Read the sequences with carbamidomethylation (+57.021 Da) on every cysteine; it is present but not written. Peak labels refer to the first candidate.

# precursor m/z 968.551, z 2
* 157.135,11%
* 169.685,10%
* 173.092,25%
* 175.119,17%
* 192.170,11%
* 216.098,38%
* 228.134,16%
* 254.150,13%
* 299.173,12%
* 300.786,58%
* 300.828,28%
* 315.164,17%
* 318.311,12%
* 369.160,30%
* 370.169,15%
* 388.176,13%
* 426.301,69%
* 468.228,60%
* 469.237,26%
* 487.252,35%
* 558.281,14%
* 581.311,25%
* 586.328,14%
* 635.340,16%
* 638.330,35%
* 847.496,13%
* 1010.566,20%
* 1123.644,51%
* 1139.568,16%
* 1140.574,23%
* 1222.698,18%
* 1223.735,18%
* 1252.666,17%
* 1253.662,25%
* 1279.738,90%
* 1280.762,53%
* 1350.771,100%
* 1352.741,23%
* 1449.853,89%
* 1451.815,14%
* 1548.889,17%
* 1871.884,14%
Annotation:
175.119 → y1
635.340 → y5
847.496 → y7
1010.566 → y8
1123.644 → y9
1222.698 → y10
1279.738 → y11
1350.771 → y12
1449.853 → y13
1548.889 → y14
173.092 → b2
388.176 → b4
487.252 → b5
586.328 → b6
370.169 → b4-18
469.237 → b5-18
216.098 → int(SQ)
228.134 → int(QV)
315.164 → int(SQV)
Candidate peptides:
  ATSQVVAGVIYVIEFIAR | confident
Modified residues: none | Formula: C90H146N22O25 | Calculated monoisotopic mass: 1935.0829 Da | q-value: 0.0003 | Order not fixed by the main ion series: A1-T2, S3-Q4, V12-I13, E14-A17

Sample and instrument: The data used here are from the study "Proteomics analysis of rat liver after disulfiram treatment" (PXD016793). Organism of origin: Rattus norvegicus. Sample details: strain: Sprague-Dawley; material: liver; treatment: none (standard diet alone); dose: 0 mg/kg body weight; medium: standard diet; time: 12 weeks. For digestion, trypsin was used. The measurements used Q Exactive as the mass spectrometer and HCD for fragmentation.